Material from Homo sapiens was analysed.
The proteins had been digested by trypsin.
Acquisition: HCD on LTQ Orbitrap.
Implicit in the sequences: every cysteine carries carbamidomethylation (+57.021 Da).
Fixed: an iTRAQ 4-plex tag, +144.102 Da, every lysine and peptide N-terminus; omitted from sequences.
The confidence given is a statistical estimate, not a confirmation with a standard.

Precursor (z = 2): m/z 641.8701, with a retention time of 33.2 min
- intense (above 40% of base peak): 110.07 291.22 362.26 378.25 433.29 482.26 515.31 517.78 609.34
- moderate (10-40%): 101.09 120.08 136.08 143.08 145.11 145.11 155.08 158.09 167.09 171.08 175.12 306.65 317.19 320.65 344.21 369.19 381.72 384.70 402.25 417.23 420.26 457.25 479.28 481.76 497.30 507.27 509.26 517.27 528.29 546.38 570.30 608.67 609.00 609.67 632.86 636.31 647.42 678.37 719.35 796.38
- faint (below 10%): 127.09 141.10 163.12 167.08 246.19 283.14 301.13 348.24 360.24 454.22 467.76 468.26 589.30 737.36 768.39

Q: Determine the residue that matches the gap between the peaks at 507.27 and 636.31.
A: The residue matching the gap of 129.04 is glutamate (E), residue mass 129.04.

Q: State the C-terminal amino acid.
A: Lysine, written K.

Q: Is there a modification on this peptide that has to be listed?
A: None to report.

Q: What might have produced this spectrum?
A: {"AQYETIAAK": "firm, 99%"}

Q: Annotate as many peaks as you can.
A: Y immonium = 136.08 | y(1) = 291.22 | b(2) = 344.21 | y(2) = 362.26 | y(3) = 433.29 | a(3) = 479.28 | b(3) = 507.27 | y(4) = 546.38 | precursor-H2O(2+) = 632.86 | b(4) = 636.31 | y(5) = 647.42 | b(5)-H2O = 719.35 | b(5) = 737.36

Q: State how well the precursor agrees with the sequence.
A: m/z (calc) = 641.8659; error = +6.6 ppm.